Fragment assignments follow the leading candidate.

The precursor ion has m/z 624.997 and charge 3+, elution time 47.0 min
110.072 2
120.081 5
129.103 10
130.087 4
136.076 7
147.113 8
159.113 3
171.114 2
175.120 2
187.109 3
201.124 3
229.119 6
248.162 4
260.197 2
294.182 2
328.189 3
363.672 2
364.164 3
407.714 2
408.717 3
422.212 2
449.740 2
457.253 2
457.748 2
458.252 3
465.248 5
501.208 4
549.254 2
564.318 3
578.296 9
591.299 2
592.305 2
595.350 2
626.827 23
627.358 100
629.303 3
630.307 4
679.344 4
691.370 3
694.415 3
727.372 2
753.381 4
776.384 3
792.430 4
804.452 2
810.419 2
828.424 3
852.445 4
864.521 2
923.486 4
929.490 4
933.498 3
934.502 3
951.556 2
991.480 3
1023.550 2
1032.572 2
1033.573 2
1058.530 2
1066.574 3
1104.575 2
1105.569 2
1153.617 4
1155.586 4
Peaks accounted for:
ion	m/z
y1-H2O	129.103
y1-NH3	130.087
y1	147.113
y2	248.162
y8-H2O++	457.748
b4	501.208
y5	591.299
b10++	592.305
b5	629.303
b12++	691.370
b8-H2O	923.486
Peptide: RNDDKNVVEIVVEDTK - 90%
Modified residues: none
Elemental formula: C78H133N23O30
Intensity explained: 14%
Cleavages seen: 7 of 15
Protein: Dihydrolipoyl dehydrogenase, mitochondrial (LPD1, P09624)
Species: Saccharomyces cerevisiae
Measured neutral mass: 1871.969 Da
Residues the ladder does not order: R1-D4, N6-I10, E13-D14

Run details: The analysed material came from Saccharomyces cerevisiae. Conditions of this sample: material: mitochondria; genotype: fmp40 deletion; method: Orbitrap Exploris 480, DDA positive mode. Proteolysis: trypsin. Fragmentation by HCD.